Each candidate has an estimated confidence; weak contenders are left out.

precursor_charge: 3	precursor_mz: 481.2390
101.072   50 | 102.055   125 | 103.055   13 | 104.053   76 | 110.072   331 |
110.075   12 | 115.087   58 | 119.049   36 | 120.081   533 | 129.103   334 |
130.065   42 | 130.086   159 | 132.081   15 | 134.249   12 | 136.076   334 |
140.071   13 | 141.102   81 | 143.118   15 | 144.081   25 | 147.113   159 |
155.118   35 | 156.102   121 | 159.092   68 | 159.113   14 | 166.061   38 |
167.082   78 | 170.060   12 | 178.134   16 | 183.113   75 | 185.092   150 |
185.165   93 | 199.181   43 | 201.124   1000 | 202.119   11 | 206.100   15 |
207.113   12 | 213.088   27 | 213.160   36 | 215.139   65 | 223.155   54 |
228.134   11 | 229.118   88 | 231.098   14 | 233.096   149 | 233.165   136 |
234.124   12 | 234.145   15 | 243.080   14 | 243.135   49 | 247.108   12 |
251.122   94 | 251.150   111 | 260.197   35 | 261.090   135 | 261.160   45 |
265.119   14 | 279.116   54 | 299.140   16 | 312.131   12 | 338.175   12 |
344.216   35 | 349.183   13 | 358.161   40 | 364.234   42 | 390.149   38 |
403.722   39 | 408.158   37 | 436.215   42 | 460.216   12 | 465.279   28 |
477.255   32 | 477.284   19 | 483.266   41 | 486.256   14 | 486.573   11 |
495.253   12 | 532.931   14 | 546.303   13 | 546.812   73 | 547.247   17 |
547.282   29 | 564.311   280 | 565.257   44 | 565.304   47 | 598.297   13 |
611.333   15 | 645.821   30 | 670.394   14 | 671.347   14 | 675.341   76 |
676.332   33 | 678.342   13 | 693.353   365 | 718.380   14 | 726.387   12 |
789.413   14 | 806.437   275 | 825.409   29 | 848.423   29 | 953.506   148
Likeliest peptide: DIEMFLESSRSK (confidence 0.99)
Mods: none; Formula: C61H100N16O22S; Monoisotopic mass: 1440.6919 Da; Error: +2.3 ppm; Share of listed intensity explained: 63%; Bond coverage: 8 of 11; Taxon: Mus musculus; Residues whose order the peaks leave open: D1-I2, S8-R10
Ions assigned: immonium E 102.06; immonium M 104.05; immonium F 120.08; y1-H2O 129.10; y1-NH3 130.09; y1 147.11; a2 201.12; int IE-CO 215.14; b2 229.12; int EM-CO 233.10; int FL-CO 233.17; y2 234.15; int EM-H2O 243.08; int IE 243.14; int MF-CO 251.12; int EM 261.09; int FL 261.16; int MF 279.12; y6-H2O++ 338.18; b3 358.16; int EMF-H2O 390.15; y7++ 403.72; int EMF 408.16; int ESSR 460.22; y8++ 477.26; y5-H2O 546.30; y5-NH3 547.28; y5 564.31; y10-H2O++ 598.30; y6-H2O 675.34; y6-NH3 676.33; y6 693.35; y7-NH3 789.41; y7 806.44; y8 953.51

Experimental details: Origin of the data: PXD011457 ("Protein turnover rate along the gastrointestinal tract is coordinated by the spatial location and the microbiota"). Sample: Mus musculus. The sample: fraction: SAX fraction pH 3. Cleavage enzyme: trypsin. Tandem mass spectra were obtained by HCD.